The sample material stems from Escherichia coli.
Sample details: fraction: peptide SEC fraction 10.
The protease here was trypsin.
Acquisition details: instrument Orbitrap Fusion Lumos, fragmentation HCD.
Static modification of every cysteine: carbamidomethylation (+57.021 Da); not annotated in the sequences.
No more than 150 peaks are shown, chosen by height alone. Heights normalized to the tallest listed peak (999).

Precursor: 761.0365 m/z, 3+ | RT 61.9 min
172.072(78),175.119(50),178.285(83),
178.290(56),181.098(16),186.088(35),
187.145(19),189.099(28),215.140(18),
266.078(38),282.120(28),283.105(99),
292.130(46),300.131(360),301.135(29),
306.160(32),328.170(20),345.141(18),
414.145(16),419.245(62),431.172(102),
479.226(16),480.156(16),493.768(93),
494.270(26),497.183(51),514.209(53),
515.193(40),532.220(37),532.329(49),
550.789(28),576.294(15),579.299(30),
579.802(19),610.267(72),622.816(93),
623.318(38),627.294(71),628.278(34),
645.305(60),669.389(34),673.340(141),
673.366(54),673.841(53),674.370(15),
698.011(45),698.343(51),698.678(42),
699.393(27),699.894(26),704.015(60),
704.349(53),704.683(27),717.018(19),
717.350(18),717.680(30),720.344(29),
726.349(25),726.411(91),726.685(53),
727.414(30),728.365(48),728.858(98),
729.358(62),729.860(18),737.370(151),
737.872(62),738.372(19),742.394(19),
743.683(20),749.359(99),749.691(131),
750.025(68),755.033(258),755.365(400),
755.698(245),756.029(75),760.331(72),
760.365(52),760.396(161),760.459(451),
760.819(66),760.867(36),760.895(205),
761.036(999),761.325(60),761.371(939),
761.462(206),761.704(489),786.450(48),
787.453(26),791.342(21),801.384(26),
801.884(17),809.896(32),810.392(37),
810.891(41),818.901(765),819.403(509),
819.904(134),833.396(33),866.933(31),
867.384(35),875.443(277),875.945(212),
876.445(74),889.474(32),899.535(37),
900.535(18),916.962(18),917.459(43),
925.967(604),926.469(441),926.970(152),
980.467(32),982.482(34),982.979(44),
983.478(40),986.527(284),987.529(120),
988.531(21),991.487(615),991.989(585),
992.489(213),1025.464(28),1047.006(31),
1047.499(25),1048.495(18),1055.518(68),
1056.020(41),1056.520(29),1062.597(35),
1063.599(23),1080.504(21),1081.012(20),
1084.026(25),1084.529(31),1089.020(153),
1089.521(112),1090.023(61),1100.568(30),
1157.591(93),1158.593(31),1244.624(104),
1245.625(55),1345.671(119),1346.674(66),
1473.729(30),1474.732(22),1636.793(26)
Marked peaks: {"175.119": "y1", "306.160": "y2", "419.245": "y3", "532.329": "y4", "669.389": "y5", "726.411": "y6", "889.474": "y7", "986.527": "y8", "493.768": "y8^2", "1100.568": "y9", "550.789": "y9^2", "1157.591": "y10", "579.299": "y10^2", "1244.624": "y11", "622.816": "y11^2", "1345.671": "y12", "673.340": "y12^2", "1473.729": "y13", "737.370": "y13^2", "1636.793": "y14", "818.901": "y14^2", "875.443": "y15^2", "925.967": "y16^2", "991.487": "y17^2", "1055.518": "y18^2", "704.015": "y18^3", "1084.026": "y19^2", "172.072": "b2", "300.131": "b3", "431.172": "b4", "532.220": "b5", "645.305": "b6", "728.365": "y13-18^2", "728.858": "y13-17^2", "809.896": "y14-18^2", "810.392": "y14-17^2", "866.933": "y15-17^2", "916.962": "y16-18^2", "917.459": "y16-17^2", "982.482": "y17-18^2", "1047.006": "y18-17^2", "282.120": "b3-18", "283.105": "b3-17", "414.145": "b4-17", "514.209": "b5-18", "515.193": "b5-17", "627.294": "b6-18", "628.278": "b6-17", "791.342": "b7-17", "755.033": "parent-18^3", "755.365": "parent-17^3", "761.036": "parent^3", "186.088": "int. GQ", "187.145": "int. TI-28", "215.140": "int. TI", "292.130": "int. YQ", "301.135": "b3 isotope", "494.270": "y8^2 isotope", "579.802": "y10^2 isotope", "623.318": "y11^2 isotope", "673.841": "y12^2 isotope", "704.349": "y18^3 isotope", "704.683": "y18^3 2nd isotope", "727.414": "y6 isotope", "729.358": "y13-17^2 isotope", "729.860": "y13-17^2 2nd isotope", "737.872": "y13^2 isotope", "738.372": "y13^2 2nd isotope", "755.698": "parent-17^3 isotope", "756.029": "parent-17^3 2nd isotope", "761.371": "parent^3 isotope", "761.704": "parent^3 2nd isotope", "810.891": "y14-17^2 isotope", "819.403": "y14^2 isotope", "819.904": "y14^2 2nd isotope", "875.945": "y15^2 isotope", "876.445": "y15^2 2nd isotope", "926.469": "y16^2 isotope", "926.970": "y16^2 2nd isotope", "982.979": "y17-18^2 isotope", "983.478": "y17-18^2 2nd isotope", "987.529": "y8 isotope", "988.531": "y8 2nd isotope", "991.989": "y17^2 isotope", "992.489": "y17^2 2nd isotope", "1047.499": "y18-17^2 isotope", "1056.020": "y18^2 isotope", "1056.520": "y18^2 2nd isotope", "1084.529": "y19^2 isotope", "1158.593": "y10 isotope", "1245.625": "y11 isotope", "1346.674": "y12 isotope", "1474.732": "y13 isotope"}
Possible peptides: {"NGQMTIYQTSGNPYGHIIMR": 0.99}
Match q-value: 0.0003; Organism: Escherichia coli; Residues whose order the peaks leave open: none